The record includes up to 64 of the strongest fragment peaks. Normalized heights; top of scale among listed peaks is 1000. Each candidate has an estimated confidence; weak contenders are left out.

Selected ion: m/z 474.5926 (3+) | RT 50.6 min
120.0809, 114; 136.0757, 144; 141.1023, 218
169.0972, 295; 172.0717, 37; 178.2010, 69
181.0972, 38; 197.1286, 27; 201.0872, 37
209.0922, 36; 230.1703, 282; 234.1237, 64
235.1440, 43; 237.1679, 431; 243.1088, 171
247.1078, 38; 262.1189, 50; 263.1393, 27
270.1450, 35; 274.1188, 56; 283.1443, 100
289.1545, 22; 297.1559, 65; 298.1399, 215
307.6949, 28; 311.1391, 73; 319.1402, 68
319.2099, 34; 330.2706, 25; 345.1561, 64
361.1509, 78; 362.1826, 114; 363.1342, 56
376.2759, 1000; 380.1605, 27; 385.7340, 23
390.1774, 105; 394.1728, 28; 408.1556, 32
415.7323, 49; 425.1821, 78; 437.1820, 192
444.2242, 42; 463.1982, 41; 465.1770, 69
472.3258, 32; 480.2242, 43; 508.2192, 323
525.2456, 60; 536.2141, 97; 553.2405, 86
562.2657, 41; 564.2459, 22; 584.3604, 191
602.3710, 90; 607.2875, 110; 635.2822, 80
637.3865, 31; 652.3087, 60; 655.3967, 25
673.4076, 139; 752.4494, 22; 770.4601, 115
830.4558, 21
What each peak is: y(1) +K(+229.16) = 376.28, y(2) 2+ +P = 237.17, y(3) +E = 602.37, y(4) +A = 673.41, y(5) +P = 770.46, y(5) 2+ = 385.73, b(3) +AGN = 243.11, b(4) +F = 390.18, b(5) +Y = 553.24, b(6) +V = 652.31, y(3)-H2O = 584.36, y(4)-H2O = 655.40, y(5)-H2O = 752.45, b(5)-NH3 = 536.21, b(6)-NH3 = 635.28, a(4) = 362.18, a(5) = 525.25, int(PA-CO) = 141.10, int(PA) = 169.10, int(GN) = 172.07, int(VP) = 197.13, int(AE) = 201.09, int(NF-CO) = 234.12, int(YV-CO) = 235.14, int(NF) = 262.12, int(YV) = 263.14, int(FY-CO) = 283.14, int(PAE) = 298.14, int(FY) = 311.14, int(GNF) = 319.14, int(NFY) = 425.18, F immonium = 120.08, Y immonium = 136.08, intact tag = 230.17
Rank 1: AGNFYVPAEPK(+229.16)
Confidence: 0.99
Also possible: none
PTMs: a TMT 6/10/11-plex tag on K11
Chemical formula: C64[13C]4H101N14[15N]O18
Calculated mass: 1420.7554 Da
Precursor error: +0.4 ppm
Intensity explained: 73%
Bonds covered: 8 of 10
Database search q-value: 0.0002
From protein: Large ribosomal subunit protein uL30 (Rpl7, P14148)
Position in protein: 100-110
Neutral mass: 1420.756 Da
Order not fixed by the main ion series: A1-N3

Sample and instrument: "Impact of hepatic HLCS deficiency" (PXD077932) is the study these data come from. The origin of the sample is Mus musculus. Sample conditions: run type: fraction series; material: liver; genotype: Hlcs floxed; time: 24 h fasted; tmt mix: eGFP-injected control and iCre-injected Hlcs liver knockout; fraction: 19. The sample was digested using trypsin. Mass spectrometer: Orbitrap Fusion Lumos. Fragmentation method: HCD.